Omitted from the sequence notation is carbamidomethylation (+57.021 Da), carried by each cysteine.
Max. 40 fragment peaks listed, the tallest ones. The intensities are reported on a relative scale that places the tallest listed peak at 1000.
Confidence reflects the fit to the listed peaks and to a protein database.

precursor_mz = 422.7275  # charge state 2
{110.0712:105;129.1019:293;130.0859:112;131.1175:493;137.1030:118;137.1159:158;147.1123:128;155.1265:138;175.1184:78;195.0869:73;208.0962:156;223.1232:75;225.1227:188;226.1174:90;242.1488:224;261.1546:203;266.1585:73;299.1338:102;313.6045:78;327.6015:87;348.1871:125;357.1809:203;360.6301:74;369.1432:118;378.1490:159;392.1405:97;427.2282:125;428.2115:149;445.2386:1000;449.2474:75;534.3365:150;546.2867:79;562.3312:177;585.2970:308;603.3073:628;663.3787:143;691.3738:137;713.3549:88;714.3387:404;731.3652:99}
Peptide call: LQGTPSNK
Match confidence: confident, 99%
PTMs: none
Calculated mass: 843.4450 Da
Mass error: -5.4 ppm
Bond coverage: 7 of 7
Protein: Histone-lysine N-methyltransferase 2D (KMT2D, O14686)
Protein's organism: Homo sapiens
Observed mass: 843.440 Da
Order not fixed by the main ion series: none
Annotated peaks:
147.11: y1
261.15: y2
348.19: y3
445.24: y4
223.12: y4 2+
546.29: y5
603.31: y6
731.37: y7
242.15: b2
129.10: y1-H2O
130.09: y1-NH3
427.23: y4-H2O
428.21: y4-NH3
585.30: y6-H2O
713.35: y7-H2O
714.34: y7-NH3
357.18: y7-H2O 2+
225.12: b2-NH3
299.13: int. PSN

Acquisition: Species sampled: Homo sapiens. Sample details: strain: HEK293; material: cells; extract: total proteome; method: SILAC labelling; fraction: 14. Digestion of the proteins employed trypsin. These are HCD spectra.